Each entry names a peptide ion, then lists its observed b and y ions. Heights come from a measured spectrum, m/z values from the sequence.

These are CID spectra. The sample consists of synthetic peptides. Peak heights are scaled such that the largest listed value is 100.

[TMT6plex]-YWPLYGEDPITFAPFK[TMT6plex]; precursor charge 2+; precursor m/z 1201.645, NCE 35
(376.276,8.2) "y1"
(393.234,13.3) "b1"
(523.344,2.0) "y2"
(575.347,1.0) "y8^2"
(579.313,33.7) "b2"
(620.397,65.3) "y3"
(676.366,4.1) "b3"
(691.434,26.5) "y4"
(789.450,14.3) "b4"
(838.502,12.2) "y5"
(912.493,4.1) "y14^2"
(939.550,18.4) "y6"
(952.513,17.3) "b5"
(1005.532,13.3) "y15^2"
(1009.534,5.1) "b6"
(1052.634,2.0) "y7"
(1138.577,16.3) "b7"
(1149.687,100.0) "y8"
(1253.604,89.8) "b8"
(1264.714,11.2) "y9"
(1393.756,3.1) "y10"
(1450.778,19.4) "y11"
(1463.741,9.2) "b10"
(1564.788,3.1) "b11"
(1613.841,9.2) "y12"
(1711.857,5.1) "b12"
(1726.925,2.0) "y13"
(1782.894,21.4) "b13"
(1823.978,30.6) "y14"

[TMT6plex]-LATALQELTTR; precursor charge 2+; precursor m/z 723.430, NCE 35
(276.167,2.1) "y2"
(343.254,60.8) "b1"
(374.203,2.1) "y6^2"
(377.214,5.2) "y3"
(414.291,40.2) "b2"
(430.745,3.1) "y7^2"
(490.298,59.8) "y4"
(515.339,32.0) "b3"
(516.788,10.3) "y9^2"
(552.306,2.1) "y10^2"
(586.376,69.1) "b4"
(619.341,14.4) "y5"
(699.460,55.7) "b5"
(747.400,21.7) "y6"
(827.519,40.2) "b6"
(860.484,34.0) "y7"
(931.521,41.2) "y8"
(956.561,73.2) "b7"
(1032.568,64.9) "y9"
(1069.646,27.8) "b8"
(1103.605,100.0) "y10"
(1170.693,12.4) "b9"
(1271.741,8.2) "b10"

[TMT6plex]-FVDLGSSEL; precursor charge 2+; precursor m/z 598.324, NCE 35
(261.145,5.6) "y2"
(348.177,3.7) "y3"
(377.239,3.7) "b1"
(435.209,3.7) "y4"
(476.307,100.0) "b2"
(492.230,11.1) "y5"
(591.334,9.3) "b3"
(605.314,1.9) "y6"
(704.418,9.3) "b4"
(720.341,5.6) "y7"
(761.440,9.3) "b5"
(819.409,7.4) "y8"
(848.472,27.8) "b6"
(935.504,13.0) "b7"
(1064.546,11.1) "b8"

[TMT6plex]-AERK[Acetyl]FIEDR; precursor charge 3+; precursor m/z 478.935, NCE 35
(175.119,22.0) "y1"
(290.146,10.0) "y2"
(293.679,4.0) "b3^2"
(301.207,1.0) "b1"
(378.732,4.0) "b4^2"
(419.188,5.0) "y3"
(425.227,1.0) "y6^2"
(430.250,4.0) "b2"
(452.266,4.0) "b5^2"
(503.277,5.0) "y7^2"
(508.808,5.0) "b6^2"
(532.273,5.0) "y4"
(567.799,1.0) "y8^2"
(573.329,39.0) "b7^2"
(586.351,4.0) "b3"
(630.843,100.0) "b8^2"
(679.341,6.0) "y5"
(849.446,2.0) "y6"

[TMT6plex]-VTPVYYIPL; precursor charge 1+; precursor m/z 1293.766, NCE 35
(430.286,3.0) "b2"
(626.407,4.0) "b4"
(789.471,10.0) "b5"
(952.534,43.0) "b6"
(1065.618,100.0) "b7"
(1162.671,1.0) "b8"

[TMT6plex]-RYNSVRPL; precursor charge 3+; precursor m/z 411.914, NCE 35
(193.639,12.5) "b1^2"
(229.155,50.0) "y2"
(332.192,12.5) "b3^2"
(375.708,37.5) "b4^2"
(385.256,100.0) "y3"
(386.271,25.0) "b1"
(425.243,37.5) "b5^2"
(484.324,50.0) "y4"
(503.293,50.0) "b6^2"
(551.820,62.5) "b7^2"
(571.356,37.5) "y5"

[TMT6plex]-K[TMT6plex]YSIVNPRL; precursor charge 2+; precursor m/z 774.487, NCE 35
(385.256,23.0) "y3"
(475.807,16.0) "b4^2"
(499.299,12.0) "y4"
(525.342,19.0) "b5^2"
(582.363,89.0) "b6^2"
(587.428,45.0) "b1"
(598.367,13.0) "y5"
(630.889,8.0) "b7^2"
(708.940,75.0) "b8^2"
(711.451,10.0) "y6"
(750.491,15.0) "b2"
(798.483,18.0) "y7"
(837.523,14.0) "b3"
(950.608,31.0) "b4"
(961.547,56.0) "y8"
(1049.676,50.0) "b5"
(1163.719,100.0) "b6"
(1260.772,4.0) "b7"

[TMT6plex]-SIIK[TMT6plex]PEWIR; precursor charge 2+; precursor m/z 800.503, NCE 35
(288.203,3.0) "y2"
(317.202,21.0) "b1"
(430.286,35.0) "b2"
(450.818,15.0) "b4^2"
(474.282,63.0) "y3"
(499.344,6.0) "b5^2"
(529.321,11.0) "y6^2"
(543.370,30.0) "b3"
(563.865,30.0) "b6^2"
(585.863,11.0) "y7^2"
(603.325,4.0) "y4"
(642.406,32.0) "y8^2"
(656.905,54.0) "b7^2"
(700.378,100.0) "y5"
(713.447,79.0) "b8^2"
(900.628,89.0) "b4"
(997.681,8.0) "b5"
(1057.636,46.0) "y6"
(1126.724,57.0) "b6"
(1170.720,44.0) "y7"
(1283.804,24.0) "y8"
(1312.803,13.0) "b7"
(1425.887,33.0) "b8"

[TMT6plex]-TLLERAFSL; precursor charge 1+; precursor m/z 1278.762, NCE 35
(444.302,34.1) "b2"
(557.386,49.4) "b3"
(593.341,100.0) "y5"
(686.429,78.8) "b4"
(722.383,12.9) "y6"
(835.467,12.9) "y7"
(842.530,83.5) "b5"
(913.567,21.2) "b6"
(948.551,20.0) "y8"
(1060.635,35.3) "b7"
(1147.667,84.7) "b8"

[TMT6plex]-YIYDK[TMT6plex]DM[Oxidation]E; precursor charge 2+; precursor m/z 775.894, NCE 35
(393.234,17.0) "b1"
(506.318,12.0) "b2"
(571.337,7.0) "b5^2"
(579.781,5.0) "y7^2"
(628.850,100.0) "b6^2"
(669.381,7.0) "b3"
(702.368,14.0) "b7^2"
(784.408,46.0) "b4"
(882.408,5.0) "y5"
(1045.471,11.0) "y6"
(1158.555,8.0) "y7"
(1256.693,2.0) "b6"